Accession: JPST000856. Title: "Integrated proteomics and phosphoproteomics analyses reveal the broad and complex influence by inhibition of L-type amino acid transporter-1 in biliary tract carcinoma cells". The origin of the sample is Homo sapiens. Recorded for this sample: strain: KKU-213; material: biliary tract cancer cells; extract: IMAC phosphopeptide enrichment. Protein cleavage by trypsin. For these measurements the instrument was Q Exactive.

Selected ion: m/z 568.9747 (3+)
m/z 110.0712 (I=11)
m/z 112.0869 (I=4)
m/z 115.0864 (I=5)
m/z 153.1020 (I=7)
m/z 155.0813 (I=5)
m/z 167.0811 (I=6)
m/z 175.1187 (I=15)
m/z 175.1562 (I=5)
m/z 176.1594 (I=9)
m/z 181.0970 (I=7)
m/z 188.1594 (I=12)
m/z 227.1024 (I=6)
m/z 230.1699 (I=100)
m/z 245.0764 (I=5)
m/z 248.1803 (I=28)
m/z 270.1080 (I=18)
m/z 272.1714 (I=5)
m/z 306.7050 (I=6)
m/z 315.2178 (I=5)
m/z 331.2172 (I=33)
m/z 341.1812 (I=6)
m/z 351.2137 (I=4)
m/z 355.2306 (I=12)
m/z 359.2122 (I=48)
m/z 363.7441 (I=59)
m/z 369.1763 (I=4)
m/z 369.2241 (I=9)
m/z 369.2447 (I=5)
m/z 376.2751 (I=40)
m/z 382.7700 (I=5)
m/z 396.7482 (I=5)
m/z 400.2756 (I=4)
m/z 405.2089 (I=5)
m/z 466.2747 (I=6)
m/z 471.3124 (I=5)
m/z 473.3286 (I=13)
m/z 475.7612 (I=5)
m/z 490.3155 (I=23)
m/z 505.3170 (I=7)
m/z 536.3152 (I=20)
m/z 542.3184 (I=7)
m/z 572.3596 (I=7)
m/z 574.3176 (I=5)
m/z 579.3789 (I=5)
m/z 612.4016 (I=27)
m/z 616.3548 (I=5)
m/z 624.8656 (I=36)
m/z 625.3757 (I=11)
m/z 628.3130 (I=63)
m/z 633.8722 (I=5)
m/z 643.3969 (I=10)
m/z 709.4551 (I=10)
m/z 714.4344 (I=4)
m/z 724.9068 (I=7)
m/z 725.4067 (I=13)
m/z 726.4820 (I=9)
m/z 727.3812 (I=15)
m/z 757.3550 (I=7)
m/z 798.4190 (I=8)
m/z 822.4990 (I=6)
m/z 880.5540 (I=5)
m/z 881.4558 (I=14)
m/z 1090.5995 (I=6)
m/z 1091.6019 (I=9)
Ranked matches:
1. (+229.16)-EPGDVAT(+79.97)PPRK(+229.16)	firm, 99%
Calculated monoisotopic mass: 1703.9013 Da | Error: +0.6 ppm | Share of listed intensity explained: 65% | Backbone bonds with an ion: 7 of 10 | Taxon: Homo sapiens | Observed mass: 1703.902 Da
Fragment matches:
230.17  tag ion
628.31  b4
363.74  y4 2+
359.21  b1
376.28  y1
624.87  y10-H3PO4 2+
331.22  a1
612.40  y3-NH3
490.32  y7-H3PO4 2+
536.32  prec-H3PO4 3+
270.11  internal PGD
727.38  b5
881.46  b7-H3PO4
355.23  y4-NH3 2+
709.46  y4-NH3
726.48  y4
798.42  b6
306.71  y3-NH3 2+
315.22  y3 2+
880.55  y6-H3PO4
155.08  internal PG
351.21  internal PPR
369.18  internal PGDV
112.09  immonium R-NH3